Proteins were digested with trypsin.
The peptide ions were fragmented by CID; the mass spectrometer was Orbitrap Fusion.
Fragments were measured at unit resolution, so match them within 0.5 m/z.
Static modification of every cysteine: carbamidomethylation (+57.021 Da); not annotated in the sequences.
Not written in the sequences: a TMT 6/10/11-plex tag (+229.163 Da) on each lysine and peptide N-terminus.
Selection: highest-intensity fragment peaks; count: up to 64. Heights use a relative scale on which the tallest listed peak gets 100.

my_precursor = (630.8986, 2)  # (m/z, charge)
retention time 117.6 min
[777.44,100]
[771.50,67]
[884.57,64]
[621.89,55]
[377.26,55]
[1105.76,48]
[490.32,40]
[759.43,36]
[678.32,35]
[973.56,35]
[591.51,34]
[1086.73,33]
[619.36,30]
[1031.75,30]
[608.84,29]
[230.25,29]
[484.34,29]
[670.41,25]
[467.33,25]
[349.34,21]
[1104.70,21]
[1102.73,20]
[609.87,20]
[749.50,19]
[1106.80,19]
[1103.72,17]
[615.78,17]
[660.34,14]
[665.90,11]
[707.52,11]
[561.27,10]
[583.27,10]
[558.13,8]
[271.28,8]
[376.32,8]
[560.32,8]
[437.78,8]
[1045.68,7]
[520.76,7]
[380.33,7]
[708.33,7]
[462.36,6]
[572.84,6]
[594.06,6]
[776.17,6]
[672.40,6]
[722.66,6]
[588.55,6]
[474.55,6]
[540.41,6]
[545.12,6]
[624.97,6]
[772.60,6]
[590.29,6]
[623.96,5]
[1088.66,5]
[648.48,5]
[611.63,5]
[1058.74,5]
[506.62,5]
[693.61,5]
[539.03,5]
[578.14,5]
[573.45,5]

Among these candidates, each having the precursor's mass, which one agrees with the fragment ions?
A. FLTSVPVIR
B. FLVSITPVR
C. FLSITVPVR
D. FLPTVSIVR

A
Matched b and y fragment ions: 12 for A, 6 for B, 5 for C and 7 for D.

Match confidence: 99%
Fragment assignments: y(4) = 484.34 | y(5) = 583.27 | y(6) = 670.41 | y(7) = 771.50 | y(8) = 884.57 | b(1) = 377.26 | b(2) = 490.32 | b(3) = 591.51 | b(4) = 678.32 | b(5) = 777.44 | b(7) = 973.56 | b(8) = 1086.73 | y(2)-NH3 = 271.28 | y(4)-NH3 = 467.33 | b(3)-H2O = 573.45 | b(4)-H2O = 660.34 | b(5)-H2O = 759.43 | a(1) = 349.34 | a(2) = 462.36 | a(5) = 749.50 | a(8) = 1058.74 | p-H2O++ = 621.89 | y(7) isotope = 772.60